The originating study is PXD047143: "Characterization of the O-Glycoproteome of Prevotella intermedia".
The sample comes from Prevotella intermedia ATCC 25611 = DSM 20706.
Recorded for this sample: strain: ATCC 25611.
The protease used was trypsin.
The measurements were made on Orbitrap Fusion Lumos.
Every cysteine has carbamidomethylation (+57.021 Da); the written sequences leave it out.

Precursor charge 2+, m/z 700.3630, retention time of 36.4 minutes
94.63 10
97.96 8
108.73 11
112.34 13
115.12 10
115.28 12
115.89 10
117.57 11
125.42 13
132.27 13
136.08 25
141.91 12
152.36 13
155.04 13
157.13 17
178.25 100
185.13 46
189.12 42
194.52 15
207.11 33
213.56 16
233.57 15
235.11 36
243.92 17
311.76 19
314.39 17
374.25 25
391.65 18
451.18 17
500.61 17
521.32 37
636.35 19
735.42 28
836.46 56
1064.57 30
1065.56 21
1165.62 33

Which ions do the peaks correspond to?
136.08: Imm-Y
207.11: a2
235.11: b2
374.25: y3
451.18: b4
521.32: y4
636.35: y5
735.42: y6
836.46: y7
1064.57: y9
1165.62: y10

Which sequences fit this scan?
AYTDLTVDFAKR (near certain, 99%)

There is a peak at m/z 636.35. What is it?
At m/z 636.35: y5, corresponding to the last 5 residues (DFAKR), charge 1+.

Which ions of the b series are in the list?
b2 and b4.

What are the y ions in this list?
y3, y4, y5, y6, y7, y9 and y10.